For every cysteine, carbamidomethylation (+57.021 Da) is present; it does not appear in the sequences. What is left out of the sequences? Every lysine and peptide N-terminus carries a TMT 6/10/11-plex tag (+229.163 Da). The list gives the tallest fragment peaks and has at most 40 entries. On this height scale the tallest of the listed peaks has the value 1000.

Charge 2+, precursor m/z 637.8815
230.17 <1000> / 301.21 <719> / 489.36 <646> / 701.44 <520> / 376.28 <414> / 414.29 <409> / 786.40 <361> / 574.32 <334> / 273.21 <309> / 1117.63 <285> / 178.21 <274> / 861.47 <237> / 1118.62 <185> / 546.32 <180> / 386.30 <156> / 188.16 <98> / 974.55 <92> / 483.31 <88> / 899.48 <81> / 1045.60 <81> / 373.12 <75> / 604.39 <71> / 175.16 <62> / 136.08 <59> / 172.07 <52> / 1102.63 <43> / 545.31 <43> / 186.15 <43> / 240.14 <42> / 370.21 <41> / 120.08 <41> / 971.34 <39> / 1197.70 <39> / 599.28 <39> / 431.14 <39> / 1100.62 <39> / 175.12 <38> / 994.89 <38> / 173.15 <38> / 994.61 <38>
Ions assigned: 230.17 (whole tag), 273.21 (a1), 301.21 (b1), 373.12 (internal CPD), 376.28 (y1), 386.30 (a2), 414.29 (b2), 489.36 (y2), 574.32 (b3), 604.39 (y3), 701.44 (y4), 786.40 (b5), 861.47 (y5), 899.48 (b6), 974.55 (y6)
ID: AICPDLK
How sure: confident, 99%
Formula: C51[13C]8H101N11[15N]2O15S
Share of listed intensity explained: 73%
Organism: Mus musculus
Measured neutral mass: 1273.748 Da
Peptide ends: one end was not made by the enzyme

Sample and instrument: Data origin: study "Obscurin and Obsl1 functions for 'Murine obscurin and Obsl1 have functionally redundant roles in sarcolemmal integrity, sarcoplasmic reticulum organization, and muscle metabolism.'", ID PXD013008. Derived from Mus musculus. Proteolysis was carried out with trypsin. Fragmentation: HCD; instrument: LTQ Orbitrap Elite.